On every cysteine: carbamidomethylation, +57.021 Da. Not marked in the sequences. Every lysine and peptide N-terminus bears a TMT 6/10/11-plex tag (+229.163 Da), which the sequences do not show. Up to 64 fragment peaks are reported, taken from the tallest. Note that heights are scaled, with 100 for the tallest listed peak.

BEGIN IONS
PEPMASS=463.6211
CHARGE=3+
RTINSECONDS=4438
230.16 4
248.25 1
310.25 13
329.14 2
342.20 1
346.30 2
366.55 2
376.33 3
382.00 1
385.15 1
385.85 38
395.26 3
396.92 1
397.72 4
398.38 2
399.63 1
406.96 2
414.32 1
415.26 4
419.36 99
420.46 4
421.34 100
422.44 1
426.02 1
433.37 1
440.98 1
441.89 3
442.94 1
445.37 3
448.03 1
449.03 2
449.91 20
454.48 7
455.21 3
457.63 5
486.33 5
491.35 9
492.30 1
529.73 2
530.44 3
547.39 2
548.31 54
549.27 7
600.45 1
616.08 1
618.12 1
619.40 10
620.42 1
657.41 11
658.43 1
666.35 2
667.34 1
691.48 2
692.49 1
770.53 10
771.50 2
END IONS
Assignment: VTVAGLAGKD, probability 99%
Modified residues: only the fixed ones | Elemental formula: C56[13C]8H111N13[15N]2O18 | Calculated mass: 1387.8441 Da | Precursor error: -1.9 ppm | Explained intensity: 61% | Source protein: Parkinson disease protein 7 (PARK7, Q99497) | Position in protein: 33-42 | Measured neutral mass: 1387.841 Da | Termini: one end was not made by the enzyme | Order not shown by the fragments: V1-A4, K9-D10
Explained peaks: 491.35: y2 | 548.31: y3 | 619.40: y4 | 310.25: y4 2+ | 395.26: y6 2+ | 657.41: b5 | 770.53: b6 | 385.85: b6 2+ | 421.34: b7 2+ | 449.91: b8 2+ | 530.44: y3-H2O | 492.30: y2 M+1 | 549.27: y3 M+1 | 620.42: y4 M+1 | 658.43: b5 M+1 | 771.50: b6 M+1

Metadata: The sample is from Homo sapiens. Recorded for this sample: fraction: 18. The protease here was trypsin. Measured on Orbitrap Fusion Lumos (CID). Low-resolution MS/MS; allow 0.5 m/z on fragment masses.